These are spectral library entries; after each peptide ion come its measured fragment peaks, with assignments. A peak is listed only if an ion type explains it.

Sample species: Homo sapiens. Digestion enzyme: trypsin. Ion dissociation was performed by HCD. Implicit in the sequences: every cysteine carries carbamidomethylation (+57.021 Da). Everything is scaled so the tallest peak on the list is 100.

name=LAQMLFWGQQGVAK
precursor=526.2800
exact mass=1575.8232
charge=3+
#mz  Abund  Annotation
873.46  32  y8
704.38  7  b6
687.38  100  y7
670.35  10  y7-NH3
630.36  9  y6
613.33  7  y6-NH3
557.31  7  b5
502.29  23  y5
485.27  9  y5-NH3
444.23  14  b4
428.72  20  y8-NH3++
392.20  7  int. MLF
374.24  18  y4
334.15  9  int. FW
313.19  32  b3
218.15  9  y2
200.10  8  int. AQ
185.13  10  b2
159.09  93  imm W
157.13  11  a2
147.11  24  y1
130.09  8  y1-NH3
129.10  22  y1-H2O
120.08  60  imm F
Conf.: 0.99

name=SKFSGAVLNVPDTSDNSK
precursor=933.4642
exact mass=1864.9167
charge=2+
#mz  Abund  Annotation
1650.79  7  y16
1503.74  13  y15
1416.70  10  y14
1359.67  3  y13
1288.64  20  y12
1215.64  6  b12
1189.57  37  y11
1076.48  27  y10
1059.47  4  y10-NH3
1003.56  41  b10
986.53  6  b10-NH3
962.44  20  y9
924.95  21  p-NH3++
924.46  12  p-H2O++
904.49  12  b9
863.37  100  y8
846.34  7  y8-NH3
845.37  7  y8-H2O
790.45  19  b8
677.36  28  b7
659.35  5  b7-H2O
651.29  17  y6
649.37  4  a7
578.30  16  b6
550.25  4  y5
507.26  4  b5
463.22  5  y4
450.23  4  b4
363.21  11  b3
348.19  9  y3
345.19  6  b3-H2O
234.14  4  y2
216.13  14  b2
129.10  18  y1-H2O
Conf.: 0.99